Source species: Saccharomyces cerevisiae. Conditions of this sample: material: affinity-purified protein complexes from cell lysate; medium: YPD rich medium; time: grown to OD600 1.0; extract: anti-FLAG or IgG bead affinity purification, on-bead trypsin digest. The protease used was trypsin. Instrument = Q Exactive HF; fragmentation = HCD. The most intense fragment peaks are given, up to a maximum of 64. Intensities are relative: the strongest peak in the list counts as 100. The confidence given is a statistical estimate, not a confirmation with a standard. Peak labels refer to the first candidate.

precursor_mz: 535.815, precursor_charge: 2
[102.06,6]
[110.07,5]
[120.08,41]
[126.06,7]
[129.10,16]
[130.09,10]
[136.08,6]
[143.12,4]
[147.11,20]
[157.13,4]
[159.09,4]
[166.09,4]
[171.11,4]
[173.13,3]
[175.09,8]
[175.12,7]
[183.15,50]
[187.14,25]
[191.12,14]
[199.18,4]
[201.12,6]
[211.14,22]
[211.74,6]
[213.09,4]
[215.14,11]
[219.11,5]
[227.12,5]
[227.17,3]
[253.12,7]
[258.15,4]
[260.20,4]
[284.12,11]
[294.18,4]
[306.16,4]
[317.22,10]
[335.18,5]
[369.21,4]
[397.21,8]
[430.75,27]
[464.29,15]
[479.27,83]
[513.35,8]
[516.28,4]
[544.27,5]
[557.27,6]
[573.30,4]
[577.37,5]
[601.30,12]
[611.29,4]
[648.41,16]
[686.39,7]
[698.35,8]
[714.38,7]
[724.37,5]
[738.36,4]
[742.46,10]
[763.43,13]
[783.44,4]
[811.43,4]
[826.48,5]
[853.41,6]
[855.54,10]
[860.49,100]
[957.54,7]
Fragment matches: 120.08 F immonium; 129.10 y1-H2O+; 130.09 y1-NH3+; 143.12 int(GI-CO); 147.11 y1+; 171.11 int(GI); 183.15 a2+; 211.14 b2+; 213.09 int(PD); 260.20 y2+; 284.12 int(PDA); 317.22 y3+; 397.21 int(PDAL); 430.75 y8++; 464.29 y4+; 479.27 y9++; 544.27 int(PDALF); 577.37 y5+; 601.30 int(PDALFG); 648.41 y6+; 763.43 y7+; 783.44 a8+; 811.43 b8+; 860.49 y8+; 957.54 y9+
Possible sequences:
1. LPPDALFGIK [confident, 99%]
Modified residues: none; Calculated monoisotopic mass: 1069.6172 Da; Bonds covered: 9 of 9; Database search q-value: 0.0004; From protein: Aspartate aminotransferase, cytoplasmic (AAT2, P23542); Location: 12-21; Precursor neutral mass: 1069.615 Da